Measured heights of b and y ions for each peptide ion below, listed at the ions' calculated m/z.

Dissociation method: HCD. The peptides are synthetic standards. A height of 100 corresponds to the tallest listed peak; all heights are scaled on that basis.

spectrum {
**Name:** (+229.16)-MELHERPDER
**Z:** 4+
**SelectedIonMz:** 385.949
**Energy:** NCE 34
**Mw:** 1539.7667
# Product m/z	Intensity	label
603.337	10	b3
590.789	3	y9^2+
526.268	3	y8^2+
516.241	10	y4
490.253	64	b2
469.726	34	y7^2+
456.226	1	b9^3+
435.223	1	b5^2+
419.188	4	y3
413.211	3	b8^3+
401.196	37	y6^2+
370.702	3	b4^2+
361.211	44	b1
351.181	7	y8^3+
342.518	1	b6^3+
336.675	13	y5^2+
313.486	59	y7^3+
304.162	100	y2
258.624	6	y4^2+
175.119	26	y1
}

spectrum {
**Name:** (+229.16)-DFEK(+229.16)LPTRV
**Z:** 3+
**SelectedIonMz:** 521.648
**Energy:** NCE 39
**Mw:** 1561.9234
# Product m/z	Intensity	label
645.379	26	b7^2+
621.308	17	b3
609.874	28	y8^2+
594.855	4	b6^2+
585.372	7	y5
546.329	71	b5^2+
536.340	4	y7^2+
492.266	11	b2
489.787	100	b4^2+
472.288	19	y4
471.819	12	y6^2+
375.235	2	y3
345.197	37	b1
274.187	4	y2
118.086	4	y1
}

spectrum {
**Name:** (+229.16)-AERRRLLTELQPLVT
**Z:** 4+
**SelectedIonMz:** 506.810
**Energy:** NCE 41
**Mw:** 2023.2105
# Product m/z	Intensity	label
847.007	1	b12^2+
798.481	19	b11^2+
742.452	1	b4
734.451	14	b10^2+
677.909	14	b9^2+
670.413	3	y6
613.388	1	b8^2+
602.702	2	b13^3+
575.344	2	y14^3+
565.007	7	b12^3+
532.656	100	b11^3+
532.330	4	y13^3+
506.322	5	b6^2+
489.970	38	b10^3+
480.296	1	y12^3+
452.275	50	b9^3+
449.780	1	b5^2+
430.250	10	b2
429.271	1	y4
409.261	2	b8^3+
371.730	1	b4^2+
301.207	2	b1
219.134	8	y2
120.066	22	y1
}

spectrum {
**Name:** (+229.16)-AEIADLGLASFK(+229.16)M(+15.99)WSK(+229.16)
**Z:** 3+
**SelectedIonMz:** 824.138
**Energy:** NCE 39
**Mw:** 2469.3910
# Product m/z	Intensity	label
1300.749	3	y6
1170.657	8	b10
1085.603	3	y15^2+
1083.625	13	b9
1048.069	3	b15^2+
1012.588	16	b8
964.539	3	y13^2+
929.021	2	y12^2+
911.513	5	b13^2+
899.504	40	b7
871.507	10	y11^2+
842.482	24	b6
837.995	32	b12^2+
814.965	8	y10^2+
786.455	3	y9^2+
729.913	5	y8^2+
729.398	100	b5
694.394	5	y7^2+
650.878	5	y6^2+
649.387	29	y3
614.371	25	b4
577.344	6	y5^2+
543.334	44	b3
463.308	41	y2
430.250	94	b2
376.276	49	y1
301.207	40	b1
}

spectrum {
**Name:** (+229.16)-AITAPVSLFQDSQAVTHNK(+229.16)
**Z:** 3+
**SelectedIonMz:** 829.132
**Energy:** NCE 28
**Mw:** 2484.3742
# Product m/z	Intensity	label
982.613	33	b8
950.510	33	y15^2+
898.531	33	y6
827.494	67	y5
782.497	33	b6
728.425	100	y4
627.378	33	y3
586.376	67	b4
557.314	67	y8^2+
490.319	67	y2
364.716	33	y4^2+
}

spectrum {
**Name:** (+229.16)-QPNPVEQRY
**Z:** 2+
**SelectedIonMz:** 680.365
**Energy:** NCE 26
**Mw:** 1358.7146
# Product m/z	Intensity	label
1022.547	4	b7
1002.500	100	y8
905.448	3	y7
894.488	42	b6
791.405	8	y6
765.446	12	b5
589.828	19	b8^2+
569.324	12	b3
501.754	2	y8^2+
466.241	31	y3
358.229	63	b1
}

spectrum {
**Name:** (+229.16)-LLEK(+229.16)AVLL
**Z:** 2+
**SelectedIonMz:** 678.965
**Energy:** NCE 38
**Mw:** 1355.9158
# Product m/z	Intensity	label
1014.676	11	y7
1013.676	2	b5
942.639	1	b4
901.592	7	y6
772.549	7	y5
613.418	49	b7^2+
585.381	13	b3
556.876	100	b6^2+
507.842	22	y7^2+
507.342	66	b5^2+
471.823	17	b4^2+
456.338	12	b2
344.254	2	y3
343.254	23	b1
245.186	3	y2
}

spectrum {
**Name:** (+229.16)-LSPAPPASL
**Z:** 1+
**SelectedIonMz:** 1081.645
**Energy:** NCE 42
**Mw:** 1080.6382
# Product m/z	Intensity	label
695.429	1	b5
598.376	23	b4
527.339	12	b3
484.277	70	y5
430.286	100	b2
387.224	41	y4
343.254	88	b1
290.171	6	y3
219.134	15	y2
132.102	3	y1
}

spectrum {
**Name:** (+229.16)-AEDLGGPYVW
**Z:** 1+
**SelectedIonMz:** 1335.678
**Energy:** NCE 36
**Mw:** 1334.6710
# Product m/z	Intensity	label
1131.588	3	b9
1032.520	17	b8
869.457	10	b7
772.404	31	b6
715.382	30	b5
658.361	19	b4
545.277	100	b3
430.250	13	b2
304.166	1	y2
301.207	12	b1
205.097	2	y1
}